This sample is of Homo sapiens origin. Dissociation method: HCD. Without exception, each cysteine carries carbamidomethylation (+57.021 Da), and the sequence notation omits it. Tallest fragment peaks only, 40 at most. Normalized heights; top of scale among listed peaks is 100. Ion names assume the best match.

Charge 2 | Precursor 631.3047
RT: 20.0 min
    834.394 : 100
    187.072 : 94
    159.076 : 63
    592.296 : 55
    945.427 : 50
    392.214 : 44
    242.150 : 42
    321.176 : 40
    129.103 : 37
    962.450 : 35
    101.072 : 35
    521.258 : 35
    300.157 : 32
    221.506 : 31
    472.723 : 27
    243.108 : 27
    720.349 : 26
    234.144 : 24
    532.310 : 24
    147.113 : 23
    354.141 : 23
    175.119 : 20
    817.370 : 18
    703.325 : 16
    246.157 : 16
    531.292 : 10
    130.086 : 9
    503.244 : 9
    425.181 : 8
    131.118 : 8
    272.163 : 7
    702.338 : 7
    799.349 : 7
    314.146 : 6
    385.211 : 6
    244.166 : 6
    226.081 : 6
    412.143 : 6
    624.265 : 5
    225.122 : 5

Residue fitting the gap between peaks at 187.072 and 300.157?
That is a gap of 113.085, so it matches leucine or isoleucine (L/I) (residue mass 113.084).

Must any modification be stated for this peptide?
Nope.

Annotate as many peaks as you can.
Q immonium (101.072); y1-H2O (129.103); y1-NH3 (130.086); y1 (147.113); a2 (159.076); b2 (187.072); y2 (234.144); internal-LQ (242.150); internal-QN (243.108); a3 (272.163); b3 (300.157); internal-NQA (314.146); y3 (321.176); y4 (392.214); y9-H2O 2+ (472.723); y5-H2O (503.244); y5 (521.258); y6 (592.296); y7-H2O (702.338); y7-NH3 (703.325); y7 (720.349); y8-NH3 (817.370); y8 (834.394); y9-NH3 (945.427); y9 (962.450)

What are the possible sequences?
DALQNQAEASSK (almost certain, 99%)

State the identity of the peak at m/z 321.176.
m/z 321.176 represents y3, namely the last 3 residues (SSK), charge 1+.

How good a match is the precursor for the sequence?
The theoretical m/z is 631.3046, which gives an error of +0.2 ppm.

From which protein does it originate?
Heat shock protein 75 kDa, mitochondrial (TRAP1, Q12931), residues 185 to 196.

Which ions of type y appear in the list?
y1, y2, y3, y4, y5, y6, y7, y8 and y9.